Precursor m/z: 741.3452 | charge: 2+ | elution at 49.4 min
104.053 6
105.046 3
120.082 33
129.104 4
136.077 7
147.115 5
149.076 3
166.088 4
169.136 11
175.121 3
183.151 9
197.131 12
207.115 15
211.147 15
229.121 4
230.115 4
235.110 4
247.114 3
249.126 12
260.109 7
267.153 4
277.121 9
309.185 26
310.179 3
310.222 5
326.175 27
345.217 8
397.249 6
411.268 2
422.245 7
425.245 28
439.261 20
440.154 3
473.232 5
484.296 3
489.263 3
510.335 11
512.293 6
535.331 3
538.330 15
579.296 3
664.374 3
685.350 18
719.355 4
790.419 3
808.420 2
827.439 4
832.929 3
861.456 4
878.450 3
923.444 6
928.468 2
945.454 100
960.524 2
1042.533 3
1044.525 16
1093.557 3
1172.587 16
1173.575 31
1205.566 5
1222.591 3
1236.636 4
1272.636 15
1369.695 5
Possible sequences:
* FEM[Dioxidation]NTYEIFQK (prob. 0.75)
Neutral mass: 1480.676 Da
Ions assigned: 147.115 = y_1; 422.245 = y_3; 535.331 = y_4; 664.374 = y_5; 827.439 = y_6; 1042.533 = y_8; 1205.566 = y_9; 277.121 = b_2; 440.154 = b_3; 129.104 = y_1-H2O; 249.126 = a_2; 104.053 = imm(M); 120.082 = imm(F); 136.077 = imm(Y)

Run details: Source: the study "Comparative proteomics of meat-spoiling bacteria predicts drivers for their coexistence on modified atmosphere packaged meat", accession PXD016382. Conditions of this sample: material: bacterial cells; medium: meat simulation medium; time: exponential growth phase. Proteolysis was carried out with trypsin. Acquisition: HCD on Q Exactive HF-X.